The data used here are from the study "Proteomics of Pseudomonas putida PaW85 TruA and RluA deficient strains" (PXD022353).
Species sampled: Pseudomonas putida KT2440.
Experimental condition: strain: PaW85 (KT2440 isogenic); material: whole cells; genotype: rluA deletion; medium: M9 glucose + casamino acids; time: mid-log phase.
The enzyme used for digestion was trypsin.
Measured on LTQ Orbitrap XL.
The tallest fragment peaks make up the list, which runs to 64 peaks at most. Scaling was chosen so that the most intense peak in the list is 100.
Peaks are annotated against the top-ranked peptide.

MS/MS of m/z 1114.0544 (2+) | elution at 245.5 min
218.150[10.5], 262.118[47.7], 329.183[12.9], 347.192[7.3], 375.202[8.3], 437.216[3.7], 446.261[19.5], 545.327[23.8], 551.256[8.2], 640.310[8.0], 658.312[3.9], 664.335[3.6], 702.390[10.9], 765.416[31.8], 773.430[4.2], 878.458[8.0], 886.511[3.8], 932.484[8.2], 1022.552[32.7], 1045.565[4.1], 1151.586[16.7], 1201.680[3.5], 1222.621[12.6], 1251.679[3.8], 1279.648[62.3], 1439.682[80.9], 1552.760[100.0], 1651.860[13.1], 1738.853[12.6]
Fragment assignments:
- y2, 218.150
- b2, 262.118
- y3-H2O, 329.183
- y3, 347.192
- b3, 375.202
- y4, 446.261
- y5, 545.327
- b6-NH3, 658.312
- y7, 765.416
- y10, 1022.552
- y11, 1151.586
- y12, 1222.621
- y13, 1279.648
- y14, 1439.682
- y15, 1552.760
- y17, 1738.853
Ranking:
1) FNLNSVLC(+57.02)GAEGSLGYVVEAK (prob. 99%)
Elemental formula: C98H155N25O32S; Calculated mass: 2226.0991 Da; Precursor error: -2.2 ppm; Explained intensity: 85%; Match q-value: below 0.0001; From protein: D-2-hydroxyglutarate dehydrogenase (ydiJ, Q88EH0); Residues: 253-273; Protein's organism: Pseudomonas putida; Order taken from the database: F1-N2, S5-V6, G12-L14, G15-Y16, A20-K21